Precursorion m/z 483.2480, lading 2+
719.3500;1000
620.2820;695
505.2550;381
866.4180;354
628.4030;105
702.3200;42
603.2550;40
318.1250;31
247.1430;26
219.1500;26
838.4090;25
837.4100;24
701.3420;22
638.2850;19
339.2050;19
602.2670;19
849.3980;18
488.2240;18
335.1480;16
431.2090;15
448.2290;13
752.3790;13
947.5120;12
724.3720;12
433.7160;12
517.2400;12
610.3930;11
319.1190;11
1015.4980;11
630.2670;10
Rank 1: VFVDGLC(+57.02)R
ID confidence: 0.99
Alternative assignments: nothing close
Calculated mass: 964.4800 Da; Error: +1.5 ppm; Share of listed intensity explained: 91%; Taxon: Mus musculus; Residues the ladder does not order: C7-R8
Assigned peaks:
- 219.1500: a2
- 247.1430: b2
- 318.1250: y2-NH3
- 335.1480: y2
- 431.2090: y3-NH3
- 433.7160: y7 2+
- 448.2290: y3
- 488.2240: y4-NH3
- 505.2550: y4
- 602.2670: y5-H2O
- 603.2550: y5-NH3
- 620.2820: y5
- 701.3420: y6-H2O
- 702.3200: y6-NH3
- 719.3500: y6
- 849.3980: y7-NH3
- 866.4180: y7

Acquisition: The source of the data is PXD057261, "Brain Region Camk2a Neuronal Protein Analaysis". The sample is from Mus musculus. Sample conditions: extract: BONCAT-labelled protein enrichment (DBCO beads). The enzyme used for digestion was trypsin. Which instrument? timsTOF Pro.